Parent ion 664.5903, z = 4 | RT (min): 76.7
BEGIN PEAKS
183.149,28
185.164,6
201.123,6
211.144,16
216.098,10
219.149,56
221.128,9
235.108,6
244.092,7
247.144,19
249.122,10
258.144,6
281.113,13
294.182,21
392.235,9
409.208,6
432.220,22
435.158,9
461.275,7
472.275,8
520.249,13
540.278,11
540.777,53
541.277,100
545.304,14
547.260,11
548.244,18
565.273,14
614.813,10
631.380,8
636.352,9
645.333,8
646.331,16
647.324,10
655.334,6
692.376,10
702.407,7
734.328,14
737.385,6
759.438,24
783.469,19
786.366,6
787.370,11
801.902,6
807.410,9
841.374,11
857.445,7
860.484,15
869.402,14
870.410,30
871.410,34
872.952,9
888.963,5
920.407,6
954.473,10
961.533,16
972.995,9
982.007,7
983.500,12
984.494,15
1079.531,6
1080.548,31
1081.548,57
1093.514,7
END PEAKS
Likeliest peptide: VVHDNFEIVEALMTTVHATTATQK (confidence 0.85)
Mass error: -2.0 ppm | Intensity explained: 10% | Bonds covered: 7 of 23 | Neutral mass: 2654.332 Da | Residues whose order the peaks leave open: V1-N5, F6-E7, A11-L12, M13-V16, H17-K24
Explained peaks: 258.144 is y2-NH3, 547.260 is b5-H2O, 548.244 is b5-NH3, 565.273 is b5, 645.333 is y12++, 737.385 is y14++, 801.902 is y15++, 841.374 is b7, 857.445 is y8, 954.473 is b8

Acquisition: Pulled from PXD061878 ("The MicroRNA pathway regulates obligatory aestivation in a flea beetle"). This sample is of Psylliodes chrysocephalus origin. Sample conditions: material: whole body, adult females (pool of 4). Digestion of the proteins employed trypsin. Acquired on Q Exactive with HCD.